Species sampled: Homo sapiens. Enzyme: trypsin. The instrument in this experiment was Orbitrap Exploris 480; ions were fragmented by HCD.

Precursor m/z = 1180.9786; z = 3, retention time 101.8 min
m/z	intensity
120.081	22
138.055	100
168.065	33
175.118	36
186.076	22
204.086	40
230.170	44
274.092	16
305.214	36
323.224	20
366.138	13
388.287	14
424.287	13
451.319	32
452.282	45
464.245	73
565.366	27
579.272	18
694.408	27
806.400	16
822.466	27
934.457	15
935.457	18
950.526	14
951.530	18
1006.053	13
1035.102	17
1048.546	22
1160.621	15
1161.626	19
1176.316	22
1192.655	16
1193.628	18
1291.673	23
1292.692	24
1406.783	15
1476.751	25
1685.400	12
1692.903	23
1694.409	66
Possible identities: {"[TMTpro]-FLEQQNQVLQTK[TMTpro]WELLQQVDTSTR": "99%"}
Theoretical neutral mass: 3539.9233 Da
Intensity explained: 38%
Backbone bonds with an ion: 11 of 23
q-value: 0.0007
Source protein: Keratin, type II cytoskeletal 1 (KRT1, P04264)
Annotation:
120.081	22	immonium F
138.055	100	unknown
168.065	33	unknown
175.118	36	y1
186.076	22	unknown
204.086	40	unknown
230.170	44	unknown
274.092	16	unknown
305.214	36	whole tag
323.224	20	unknown
366.138	13	unknown
388.287	14	unknown
424.287	13	a1
451.319	32	unknown
452.282	45	b1
464.245	73	y4
565.366	27	b2
579.272	18	y5
694.408	27	b3
806.400	16	y7
822.466	27	b4
934.457	15	y8
935.457	18	unknown
950.526	14	b5
951.530	18	unknown
1006.053	13	unknown
1035.102	17	unknown
1048.546	22	unknown
1160.621	15	y10
1161.626	19	y10 iso1
1176.316	22	unknown
1192.655	16	unknown
1193.628	18	unknown
1291.673	23	unknown
1292.692	24	unknown
1406.783	15	unknown
1476.751	25	unknown
1685.400	12	unknown
1692.903	23	unknown
1694.409	66	unknown